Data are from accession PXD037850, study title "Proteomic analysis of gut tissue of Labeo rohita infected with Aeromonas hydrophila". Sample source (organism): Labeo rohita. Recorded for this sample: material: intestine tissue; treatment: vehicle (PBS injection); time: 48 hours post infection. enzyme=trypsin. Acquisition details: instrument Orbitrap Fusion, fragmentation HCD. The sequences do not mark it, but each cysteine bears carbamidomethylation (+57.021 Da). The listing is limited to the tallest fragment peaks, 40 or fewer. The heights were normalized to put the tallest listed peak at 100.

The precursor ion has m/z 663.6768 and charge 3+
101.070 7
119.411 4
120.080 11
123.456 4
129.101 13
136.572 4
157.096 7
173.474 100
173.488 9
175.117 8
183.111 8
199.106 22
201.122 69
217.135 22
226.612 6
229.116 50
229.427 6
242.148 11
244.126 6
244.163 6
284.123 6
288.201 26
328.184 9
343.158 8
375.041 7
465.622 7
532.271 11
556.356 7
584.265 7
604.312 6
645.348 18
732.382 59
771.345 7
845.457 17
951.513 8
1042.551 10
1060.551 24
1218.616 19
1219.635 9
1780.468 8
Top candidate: DLVSDIQSAGGTISLEDLR
Assignment confidence: confident, 99%
Mods: none
Calculated mass: 1988.0062 Da
Bonds covered: 10 of 18
Measured neutral mass: 1988.009 Da
Ions assigned:
* 201.122 = a2
* 732.382 = y6
* 229.116 = b2
* 288.201 = y2
* 1060.551 = y10
* 1218.616 = y12
* 645.348 = y5
* 845.457 = y7
* 242.148 = int(IQ)
* 532.271 = y4
* 1042.551 = y10-H2O
* 328.184 = b3
* 175.117 = y1
* 101.070 = imm(Q)